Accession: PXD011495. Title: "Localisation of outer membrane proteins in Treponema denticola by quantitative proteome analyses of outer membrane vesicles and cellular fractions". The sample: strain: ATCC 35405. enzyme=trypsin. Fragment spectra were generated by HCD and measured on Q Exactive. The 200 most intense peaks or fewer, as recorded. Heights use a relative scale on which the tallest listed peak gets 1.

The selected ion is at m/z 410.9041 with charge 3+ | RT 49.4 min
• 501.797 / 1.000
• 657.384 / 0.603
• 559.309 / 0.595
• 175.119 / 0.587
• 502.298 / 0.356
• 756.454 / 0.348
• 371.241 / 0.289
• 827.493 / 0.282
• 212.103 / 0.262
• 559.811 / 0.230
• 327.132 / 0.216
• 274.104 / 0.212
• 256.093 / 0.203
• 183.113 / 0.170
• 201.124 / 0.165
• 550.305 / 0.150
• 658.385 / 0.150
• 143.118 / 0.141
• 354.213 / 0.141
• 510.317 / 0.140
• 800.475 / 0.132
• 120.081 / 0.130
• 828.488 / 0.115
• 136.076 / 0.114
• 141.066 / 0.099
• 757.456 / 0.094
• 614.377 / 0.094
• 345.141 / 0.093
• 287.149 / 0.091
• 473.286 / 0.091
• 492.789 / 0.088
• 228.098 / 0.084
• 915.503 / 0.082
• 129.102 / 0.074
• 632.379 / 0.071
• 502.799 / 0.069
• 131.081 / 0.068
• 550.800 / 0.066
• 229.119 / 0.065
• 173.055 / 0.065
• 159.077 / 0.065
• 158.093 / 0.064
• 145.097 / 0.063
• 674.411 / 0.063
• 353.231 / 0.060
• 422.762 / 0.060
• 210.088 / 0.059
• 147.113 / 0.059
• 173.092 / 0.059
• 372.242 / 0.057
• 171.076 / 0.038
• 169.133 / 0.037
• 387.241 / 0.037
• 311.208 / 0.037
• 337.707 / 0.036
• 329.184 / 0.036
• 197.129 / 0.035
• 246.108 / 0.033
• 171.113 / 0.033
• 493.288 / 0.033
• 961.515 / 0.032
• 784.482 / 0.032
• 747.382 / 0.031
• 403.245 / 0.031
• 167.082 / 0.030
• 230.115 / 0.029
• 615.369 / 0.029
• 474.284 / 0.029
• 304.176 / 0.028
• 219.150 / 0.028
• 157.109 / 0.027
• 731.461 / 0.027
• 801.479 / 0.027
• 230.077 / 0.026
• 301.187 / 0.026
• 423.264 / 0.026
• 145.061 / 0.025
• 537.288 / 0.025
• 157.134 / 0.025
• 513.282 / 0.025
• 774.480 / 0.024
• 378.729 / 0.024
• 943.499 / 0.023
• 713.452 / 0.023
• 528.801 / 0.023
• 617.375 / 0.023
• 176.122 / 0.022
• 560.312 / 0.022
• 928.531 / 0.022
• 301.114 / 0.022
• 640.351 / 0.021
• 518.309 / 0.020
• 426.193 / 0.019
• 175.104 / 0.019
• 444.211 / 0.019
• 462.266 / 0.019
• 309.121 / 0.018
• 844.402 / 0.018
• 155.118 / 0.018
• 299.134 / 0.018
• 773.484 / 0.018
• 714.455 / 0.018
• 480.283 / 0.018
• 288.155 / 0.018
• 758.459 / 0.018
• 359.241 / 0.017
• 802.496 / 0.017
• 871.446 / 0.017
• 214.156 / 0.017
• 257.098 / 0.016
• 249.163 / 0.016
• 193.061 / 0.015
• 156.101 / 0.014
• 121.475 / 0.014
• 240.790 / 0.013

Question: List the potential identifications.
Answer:
* IDGTAVFRPVR (99%)

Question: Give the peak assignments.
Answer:
m/z 120.08: F immonium
m/z 131.08: int. GT-CO
m/z 141.07: int. GT-H2O
m/z 143.12: int. AV-CO
m/z 145.06: int. DG-CO
m/z 145.10: int. TA-CO
m/z 157.11: y1-H2O+
m/z 158.09: y1-NH3+
m/z 159.08: int. GT
m/z 169.13: int. PV-CO
m/z 171.11: int. AV
m/z 173.06: int. DG
m/z 173.09: int. TA
m/z 175.12: y1+
m/z 176.12: y1+ 13C
m/z 197.13: int. PV
m/z 201.12: a2+
m/z 212.10: int. GTA-H2O
m/z 229.12: b2+
m/z 230.12: int. GTA
m/z 256.09: int. DGT-H2O
m/z 257.10: int. DGT-H2O 13C
m/z 274.10: int. DGT
m/z 304.18: int. FR
m/z 329.18: int. GTAV
m/z 337.71: y5++
m/z 345.14: int. DGTA
m/z 353.23: y3-H2O+
m/z 354.21: y3-NH3+
m/z 371.24: y3+
m/z 372.24: y3+ 13C
m/z 378.73: y6-NH3++
m/z 387.24: y6++
m/z 403.25: int. VFR
m/z 422.76: y7++
m/z 423.26: y7++ 13C
m/z 473.29: y8++
m/z 474.28: int. AVFR
m/z 492.79: y9-H2O++
m/z 493.29: y9-H2O++ 13C
m/z 501.80: y9++
m/z 502.30: y9++ 13C
m/z 502.80: y9++ 13C2
m/z 510.32: y4-NH3+
m/z 528.80: b10++
m/z 550.31: y10-H2O++
m/z 550.80: y10-NH3++
m/z 559.31: y10++
m/z 559.81: y10++ 13C
m/z 560.31: y10++ 13C2
m/z 657.38: y5-NH3+
m/z 658.39: y5-NH3+ 13C
m/z 674.41: y5+
m/z 756.45: y6-NH3+
m/z 757.46: y6-NH3+ 13C
m/z 758.46: y6-NH3+ 13C2
m/z 773.48: y6+
m/z 827.49: y7-NH3+
m/z 928.53: y8-NH3+

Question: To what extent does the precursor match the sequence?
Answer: +2.0 ppm, based on a calculated m/z of 410.9033.